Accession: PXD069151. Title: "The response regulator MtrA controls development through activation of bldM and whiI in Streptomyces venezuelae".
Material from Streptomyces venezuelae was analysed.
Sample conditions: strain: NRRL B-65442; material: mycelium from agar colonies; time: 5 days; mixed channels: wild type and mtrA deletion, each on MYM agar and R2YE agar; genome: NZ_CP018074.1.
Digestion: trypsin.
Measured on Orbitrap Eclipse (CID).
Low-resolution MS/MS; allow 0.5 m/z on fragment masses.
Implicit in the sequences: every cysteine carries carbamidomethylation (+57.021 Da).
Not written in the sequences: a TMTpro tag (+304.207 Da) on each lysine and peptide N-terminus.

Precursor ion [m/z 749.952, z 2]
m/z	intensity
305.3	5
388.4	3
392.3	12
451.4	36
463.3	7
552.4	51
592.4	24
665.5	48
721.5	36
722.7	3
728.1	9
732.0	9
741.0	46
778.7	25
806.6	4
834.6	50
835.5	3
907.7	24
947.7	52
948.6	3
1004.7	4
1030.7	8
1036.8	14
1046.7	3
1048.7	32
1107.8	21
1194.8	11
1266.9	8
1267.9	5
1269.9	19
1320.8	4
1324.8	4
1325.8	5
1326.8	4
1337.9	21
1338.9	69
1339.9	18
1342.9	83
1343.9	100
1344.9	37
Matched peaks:
* 451.4 = y1 +K
* 552.4 = y2 +T
* 665.5 = y3 +L
* 778.7 = y4 +I
* 907.7 = y5 +E
* 1036.8 = y6 +E
* 1107.8 = y7 +A
* 392.3 = b1 +S
* 463.3 = b2 +A
* 592.4 = b3 +E
* 721.5 = b4 +E
* 834.6 = b5 +I
* 947.7 = b6 +L
* 1048.7 = b7 +T
* 1030.7 = b7-H2O
* 806.6 = a5
* 741.0 = p-H2O++
* 722.7 = b4 M+1
* 835.5 = b5 M+1
* 948.6 = b6 M+1
Shortlist:
- SAEEILTK: near certain
Calculated monoisotopic mass: 1497.8900 Da
Share of listed intensity explained: 54%
Bonds covered: 7 of 7
Organism: Streptomyces venezuelae
Order not shown by the fragments: none